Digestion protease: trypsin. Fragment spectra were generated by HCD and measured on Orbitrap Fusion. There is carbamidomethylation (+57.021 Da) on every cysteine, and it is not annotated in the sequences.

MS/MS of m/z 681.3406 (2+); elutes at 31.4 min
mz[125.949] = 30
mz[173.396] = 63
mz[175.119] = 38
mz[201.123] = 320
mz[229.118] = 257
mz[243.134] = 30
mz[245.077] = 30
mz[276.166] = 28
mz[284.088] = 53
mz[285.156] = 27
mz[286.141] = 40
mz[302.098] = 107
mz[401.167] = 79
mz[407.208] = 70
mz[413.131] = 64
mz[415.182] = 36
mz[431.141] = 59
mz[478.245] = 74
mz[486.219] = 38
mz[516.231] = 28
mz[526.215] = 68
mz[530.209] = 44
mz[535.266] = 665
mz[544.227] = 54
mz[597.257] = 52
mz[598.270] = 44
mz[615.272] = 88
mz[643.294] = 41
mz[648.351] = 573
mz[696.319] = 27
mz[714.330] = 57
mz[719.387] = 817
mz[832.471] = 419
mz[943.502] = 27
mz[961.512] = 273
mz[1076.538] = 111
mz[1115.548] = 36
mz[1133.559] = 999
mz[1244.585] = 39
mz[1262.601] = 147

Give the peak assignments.
175.119 [y1 +R] | 276.166 [y2 +T] | 407.208 [y3 +M] | 478.245 [y4 +A] | 535.266 [y5 +G] | 648.351 [y6 +I] | 719.387 [y7 +A] | 832.471 [y8 +L] | 961.512 [y9 +E] | 1076.538 [y10 +D] | 1133.559 [y11 +G] | 1262.601 [y12 +E] | 229.118 [b2 +VE] | 286.141 [b3 +G] | 401.167 [b4 +D] | 530.209 [b5 +E] | 643.294 [b6 +L] | 714.330 [b7 +A] | 943.502 [y9-H2O] | 1115.548 [y11-H2O] | 1244.585 [y12-H2O] | 696.319 [b7-H2O] | 201.123 [a2] | 243.134 [EL internal] | 245.077 [DE internal] | 284.088 [EGD-H2O internal] | 302.098 [EGD internal] | 415.182 [GDEL internal] | 431.141 [EGDE internal]

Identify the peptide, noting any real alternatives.
VEGDELAIGAMTR
ID confidence: firm, 99%

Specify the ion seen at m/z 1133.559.
The ion y11 accounts for m/z 1133.559: the last 11 residues (GDELAIGAMTR), charge 1+.

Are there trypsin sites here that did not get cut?
No, none.

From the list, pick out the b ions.
b2, b3, b4, b5, b6 and b7.

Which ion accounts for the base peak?
Peak at m/z 1133.559, assigned y11: the last 11 residues (GDELAIGAMTR), charge 1+.